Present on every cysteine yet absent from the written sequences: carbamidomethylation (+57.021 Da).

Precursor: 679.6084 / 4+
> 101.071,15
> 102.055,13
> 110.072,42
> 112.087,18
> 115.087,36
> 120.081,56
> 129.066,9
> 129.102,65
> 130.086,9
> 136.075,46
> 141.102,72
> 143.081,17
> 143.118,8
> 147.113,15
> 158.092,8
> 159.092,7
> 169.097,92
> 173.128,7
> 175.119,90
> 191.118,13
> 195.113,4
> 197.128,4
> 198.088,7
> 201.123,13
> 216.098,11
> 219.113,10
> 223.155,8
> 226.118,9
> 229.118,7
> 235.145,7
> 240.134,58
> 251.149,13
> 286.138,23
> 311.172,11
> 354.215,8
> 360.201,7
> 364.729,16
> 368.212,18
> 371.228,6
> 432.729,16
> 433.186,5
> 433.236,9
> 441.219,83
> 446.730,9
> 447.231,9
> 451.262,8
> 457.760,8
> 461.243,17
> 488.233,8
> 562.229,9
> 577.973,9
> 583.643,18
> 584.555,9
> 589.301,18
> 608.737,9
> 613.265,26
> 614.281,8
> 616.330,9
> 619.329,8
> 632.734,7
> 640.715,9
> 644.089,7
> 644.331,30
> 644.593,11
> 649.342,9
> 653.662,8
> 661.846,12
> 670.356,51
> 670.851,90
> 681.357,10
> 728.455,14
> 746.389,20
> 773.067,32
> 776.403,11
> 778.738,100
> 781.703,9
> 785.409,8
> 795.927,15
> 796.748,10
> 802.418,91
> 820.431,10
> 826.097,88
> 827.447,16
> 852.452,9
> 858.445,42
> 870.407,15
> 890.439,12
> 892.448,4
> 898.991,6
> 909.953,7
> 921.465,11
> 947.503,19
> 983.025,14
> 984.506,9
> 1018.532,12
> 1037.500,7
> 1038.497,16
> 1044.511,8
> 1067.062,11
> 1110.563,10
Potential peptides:
- AAPAAPPAARPGPRPPAGELGSIGDHER | very likely
Chemical formula: C117H187N39O36
Monoisotopic mass: 2714.4001 Da
Precursor mass error: +1.6 ppm
Matched intensity: 41%
Organism: Homo sapiens
Order not fixed by the main ion series: P7-R10, P11-L20, G21-I23, G24-D25, H26-E27
Interpreted peaks:
102.06,E immonium
110.07,H immonium
112.09,R-NH3 immonium
115.09,a2
143.08,b2
158.09,y1-NH3
175.12,y1
226.12,int PAG
240.13,b3
286.14,int IGD
311.17,b4
371.23,int LGSI
441.22,y3
613.27,y5
644.09,y26++++
661.85,y27++++
746.39,y22+++
778.74,y23+++
802.42,y24+++
826.10,y25+++
858.45,y26+++
870.41,y8
921.47,y18++
1110.56,y22-NH3++

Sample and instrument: Organism(s): Homo sapiens. Sample details: material: peripheral blood mononuclear cells; treatment: untreated control; extract: nuclear proteins; method: Q Exactive LC-MS/MS. The peptides result from digestion with trypsin. The method of fragmentation was HCD.